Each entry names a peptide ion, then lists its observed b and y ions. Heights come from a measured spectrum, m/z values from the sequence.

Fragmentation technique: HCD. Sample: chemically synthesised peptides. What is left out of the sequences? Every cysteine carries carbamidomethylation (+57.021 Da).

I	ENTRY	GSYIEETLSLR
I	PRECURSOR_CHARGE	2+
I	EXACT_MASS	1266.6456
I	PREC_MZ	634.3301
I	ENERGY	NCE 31
           Ion m/z relative abundance              label
--------------------------------------------------------
           145.061                  1                 b2
           175.119                 10                 y1
           288.203                  7                 y2
           308.124                 17                 b3
           375.235                 11                 y3
           421.208                  2                 b4
           488.319                  8                 y4
           589.367                 19                 y5
           718.409                 36                 y6
           847.452                100                 y7
           960.536                 38                 y8
          1123.599                  5                 y9

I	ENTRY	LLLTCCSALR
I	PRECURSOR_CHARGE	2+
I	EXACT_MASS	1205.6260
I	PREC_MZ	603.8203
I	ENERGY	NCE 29
           Ion m/z relative abundance              label
--------------------------------------------------------
           175.119                 11                 y1
           227.175                 66                 b2
           340.259                  8                 b3
           383.670                 14               y6++
           434.194                 16               y7++
           446.272                  4                 y4
           490.736                 17               y8++
           547.278                  4               y9++
           606.303                 22                 y5
           766.333                 54                 y6
           867.381                100                 y7
           980.465                 93                 y8
          1093.549                 10                 y9

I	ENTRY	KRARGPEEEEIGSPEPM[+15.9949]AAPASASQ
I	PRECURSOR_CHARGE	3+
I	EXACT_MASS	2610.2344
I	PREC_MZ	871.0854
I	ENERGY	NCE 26
           Ion m/z relative abundance              label
--------------------------------------------------------
           147.076                 31                 y1
           234.108                 44                 y2
           305.146                  4                 y3
           392.178                  5                 y4
           527.275                  2               b9++
           560.267                 53                 y6
           591.797                  6              b10++
           631.305                  7                 y7
           648.339                  6              b11++
           676.849                  4              b12++
           720.365                 12              b13++
           833.413                 59              b15++
           946.430                  6                y10
           955.457                  7              b17++
           990.976                 15              b18++
          1026.494                100              b19++
          1110.539                 14              b21++
          1154.055                  8              b22++
          1172.525                  1                y12
          1189.574                 29              b23++
          1233.090                 13              b24++

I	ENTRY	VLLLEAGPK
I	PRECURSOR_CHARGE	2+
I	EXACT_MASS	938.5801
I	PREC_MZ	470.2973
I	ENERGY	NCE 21
           Ion m/z relative abundance              label
--------------------------------------------------------
           213.160                 61                 b2
           301.187                  1                 y3
           326.244                 10                 b3
           364.221                 10               y7++
           372.224                  3                 y4
           420.763                  5               y8++
           439.328                  1                 b4
           501.267                 10                 y5
           614.351                 28                 y6
           727.435                100                 y7
           840.519                 10                 y8

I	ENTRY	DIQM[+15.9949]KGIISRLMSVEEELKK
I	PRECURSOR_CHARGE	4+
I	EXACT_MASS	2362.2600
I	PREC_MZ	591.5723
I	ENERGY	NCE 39
           Ion m/z relative abundance              label
--------------------------------------------------------
           147.113                100                 y1
           229.118                 57                 b2
           275.208                 59                 y2
           357.177                 25                 b3
           388.292                 33                 y3
           504.212                 10                 b4
           517.334                 24                 y4
           646.377                 44                 y5
           669.704                  9             y17+++
           681.376                 10              y11++
           724.893                 10              y12++
           745.397                 21              b13++
           775.420                 47                 y6
           781.435                 34              y13++
           837.977                 11              y14++
           859.452                 10              b15++
           866.487                 27              y15++
           930.535                 16              y16++

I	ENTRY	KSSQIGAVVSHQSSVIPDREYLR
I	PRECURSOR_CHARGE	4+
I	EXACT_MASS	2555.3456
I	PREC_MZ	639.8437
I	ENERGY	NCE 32
           Ion m/z relative abundance              label
--------------------------------------------------------
           175.119                 32                 y1
           216.134                 13                 b2
           301.169                  5               b6++
           336.687                  5               b7++
           368.709                 34               y5++
           431.225                  5                 b4
           451.266                  5                 y3
           466.244                  8             b14+++
           474.749                 11               y7++
           531.291                  5               y8++
           533.946                 39             y13+++
           544.309                  8                 b5
           547.801                  8              b11++
           562.957                 26             y14+++
           580.309                  5                 y4
           580.825                  5               y9++
           595.980                 13             y15+++
           601.330                  5                 b6
           611.831                 16              b12++
           624.341                 21              y10++
           629.002                  8             y16+++
           652.681                  8             y17+++
           655.347                  8              b13++
           667.857                100              y11++
           671.689                 34             y18+++
           672.367                 45                 b7
           698.863                  3              b14++
           709.383                 18             y19+++
           731.886                 84              y12++
           736.410                  8                 y5
           748.397                  5              b15++
           771.436                 21                 b8
           781.080                  8             y21+++
           800.416                 34              y13++
           810.091                 16             y22+++
           843.932                 53              y14++
           870.504                  8                 b9
           893.466                 34              y15++
           943.000                 11              y16++
           957.536                  8                b10
           978.518                  8              y17++
          1007.029                 42              y18++
          1063.571                 16              y19++

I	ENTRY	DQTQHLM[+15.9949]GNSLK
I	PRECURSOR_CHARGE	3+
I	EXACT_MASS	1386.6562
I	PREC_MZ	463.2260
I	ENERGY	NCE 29
           Ion m/z relative abundance              label
--------------------------------------------------------
           147.113                 32                 y1
           244.093                 38                 b2
           260.197                  6                 y2
           345.140                  4                 b3
           347.229                  7                 y3
           362.175                  2               b6++
           389.710                  8               y7++
           458.239                 69               y8++
           461.272                  3                 y4
           518.293                 26                 y5
           522.269                 14               y9++
           572.793                100              y10++
           665.329                 26                 y6
           778.413                 20                 y7
           915.472                 21                 y8

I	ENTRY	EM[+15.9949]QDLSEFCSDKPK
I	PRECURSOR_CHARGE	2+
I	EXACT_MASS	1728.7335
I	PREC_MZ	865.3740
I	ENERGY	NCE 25
           Ion m/z relative abundance              label
--------------------------------------------------------
           244.166                 52                 y2
           277.085                 23                 b2
           372.261                 33                 y3
           405.144                  8                 b3
           487.287                  5                 y4
           520.171                 16                 b4
           574.320                 17                 y5
           605.792                  9              y10++
           633.255                 15                 b5
           663.306                  3              y11++
           720.287                  6                 b6
           727.335                 27              y12++
           734.350                 28                 y6
           800.853                 19              y13++
           849.329                  7                 b7
           881.419                 43                 y7
           996.398                  3                 b8
          1010.461                 35                 y8
          1097.493                100                 y9
          1156.429                  2                 b9
          1210.577                 46                y10
          1325.604                 38                y11
          1358.488                  7                b11
          1453.663                 27                y12
          1486.583                  8                b12

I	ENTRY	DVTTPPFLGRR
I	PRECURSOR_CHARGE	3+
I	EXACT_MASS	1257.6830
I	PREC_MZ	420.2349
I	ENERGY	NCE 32
           Ion m/z relative abundance              label
--------------------------------------------------------
           175.119                 14                 y1
           215.103                 11                 b2
           316.150                  1                 b3
           324.701                  3               y5++
           373.227                 31               y6++
           388.242                  2                 y3
           421.753                100               y7++
           472.277                 13               y8++
           522.801                 38               y9++
           572.335                  2              y10++
           648.394                  3                 y5
           745.447                 11                 y6
           842.500                  5                 y7

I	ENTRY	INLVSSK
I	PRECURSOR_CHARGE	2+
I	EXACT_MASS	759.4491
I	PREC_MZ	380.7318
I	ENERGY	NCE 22
           Ion m/z relative abundance              label
--------------------------------------------------------
           147.113                  4                 y1
           228.134                 50                 b2
           234.145                  5                 y2
           267.168                  2               y5++
           321.177                 39                 y3
           324.190                  2               y6++
           341.218                  9                 b3
           420.245                 32                 y4
           440.287                  1                 b4
           533.329                 86                 y5
           647.372                100                 y6

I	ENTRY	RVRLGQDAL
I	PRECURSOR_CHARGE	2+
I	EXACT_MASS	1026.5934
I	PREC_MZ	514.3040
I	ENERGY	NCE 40
           Ion m/z relative abundance              label
--------------------------------------------------------
           132.102                 13                 y1
           203.139                  5                 y2
           256.177                  2                 b2
           291.695                  6               b5++
           355.725                  7               b6++
           412.278                  2                 b3
           413.238                100               b7++
           448.757                  4               b8++
           582.383                  7                 b5
           710.442                  1                 b6
           772.431                  2                 y7
           871.500                  4                 y8

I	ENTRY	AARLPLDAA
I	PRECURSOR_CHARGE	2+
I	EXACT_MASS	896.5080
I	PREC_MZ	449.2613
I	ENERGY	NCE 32
           Ion m/z relative abundance              label
--------------------------------------------------------
           143.081                  3                 b2
           161.092                 20                 y2
           206.637                  1               b4++
           255.163                 23               b5++
           276.119                  2                 y3
           299.183                 10                 b3
           311.705                  4               b6++
           369.219                 12               b7++
           404.737                  2               b8++
           412.267                 17                 b4
           486.256                  2                 y5
           509.319                  2                 b5
           599.340                  1                 y6
           622.404                 19                 b6
           737.430                100                 b7
           755.441                  1                 y7
           808.468                 10                 b8

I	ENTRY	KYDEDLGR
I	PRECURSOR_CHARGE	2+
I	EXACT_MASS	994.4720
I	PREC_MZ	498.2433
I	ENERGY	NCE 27
           Ion m/z relative abundance              label
--------------------------------------------------------
           175.119                  4                 y1
           232.140                  3                 y2
           292.166                  9                 b2
           345.224                 30                 y3
           407.193                  6                 b3
           434.196                  2               y7++
           460.251                  9                 y4
           536.235                  1                 b4
           589.294                 21                 y5
           651.262                 13                 b5
           704.321                 68                 y6
           764.346                  2                 b6
           821.368                  1                 b7
           867.384                100                 y7

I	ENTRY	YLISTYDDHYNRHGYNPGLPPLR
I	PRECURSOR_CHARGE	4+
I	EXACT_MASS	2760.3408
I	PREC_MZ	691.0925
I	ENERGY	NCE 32
           Ion m/z relative abundance              label
--------------------------------------------------------
           175.119                 15                 y1
           241.658                 12               y4++
           277.155                 73                 b2
           375.237                  6               y7++
           385.256                  8                 y3
           390.239                  3                 b3
           477.271                  2                 b4
           482.309                 56                 y4
           595.393                  6                 y5
           597.645                 15             y15+++
           610.830                  5              y11++
           635.987                  8             y16+++
           652.414                  8                 y6
           674.329                  5             y17+++
           688.881                  5              y12++
           728.684                 15             y18+++
           745.902                 14              y13++
           749.467                 36                 y7
           762.366                 26             y19+++
           791.377                 94             y20+++
           793.038                  2             b20+++
           827.434                 20              y14++
           829.072                100             y21+++
           863.510                 12                 y8
           866.766                  8             y22+++
           895.964                 26              y15++
           953.477                 14              y16++
          1006.948                  3              b16++
          1010.990                 12              y17++
          1026.573                  3                 y9
          1083.595                  9                y10
          1083.985                  6              b18++
          1092.522                  9              y18++
          1143.046                  8              y19++
          1186.562                 14              y20++
          1220.653                  2                y11